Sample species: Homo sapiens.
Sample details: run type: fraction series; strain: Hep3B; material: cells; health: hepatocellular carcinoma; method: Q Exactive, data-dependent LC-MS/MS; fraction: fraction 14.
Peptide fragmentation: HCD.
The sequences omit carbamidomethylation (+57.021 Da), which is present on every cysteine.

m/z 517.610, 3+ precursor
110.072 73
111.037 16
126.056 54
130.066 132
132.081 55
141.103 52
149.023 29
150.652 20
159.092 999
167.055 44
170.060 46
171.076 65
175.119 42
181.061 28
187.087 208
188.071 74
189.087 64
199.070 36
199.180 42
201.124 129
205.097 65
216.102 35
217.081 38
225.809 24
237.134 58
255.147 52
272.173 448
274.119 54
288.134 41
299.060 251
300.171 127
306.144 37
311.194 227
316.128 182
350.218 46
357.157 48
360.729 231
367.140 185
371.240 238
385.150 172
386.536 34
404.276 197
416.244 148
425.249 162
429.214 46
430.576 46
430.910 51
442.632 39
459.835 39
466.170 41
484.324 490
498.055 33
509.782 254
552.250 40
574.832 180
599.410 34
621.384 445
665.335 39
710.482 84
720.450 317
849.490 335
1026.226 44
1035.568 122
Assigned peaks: 175.119 -> y1 +R, 272.173 -> y2 +P, 371.240 -> y3 +V, 484.324 -> y4 +L, 621.384 -> y5 +H, 311.194 -> y5^2, 720.450 -> y6 +V, 360.729 -> y6^2, 849.490 -> y7 +E, 425.249 -> y7^2, 1035.568 -> y8 +W, 574.832 -> y9^2 +L, 217.081 -> b2 +ES, 255.147 -> y2-NH3, 416.244 -> y7-H2O^2, 509.782 -> y8-NH3^2, 199.070 -> b2-H2O, 385.150 -> b3-H2O, 189.087 -> a2, 237.134 -> internal VH, 274.119 -> internal SW, 288.134 -> internal WE-CO, 300.171 -> internal WL, 316.128 -> internal WE, 350.218 -> internal VHL, 429.214 -> internal LWE, 110.072 -> Imm-H, 159.092 -> Imm-W
Rank 1: ESWLWEVHLVPR
Conf.: almost certain, 99%
Calculated monoisotopic mass: 1549.8041 Da; Bond coverage: 10 of 11; Organism: Homo sapiens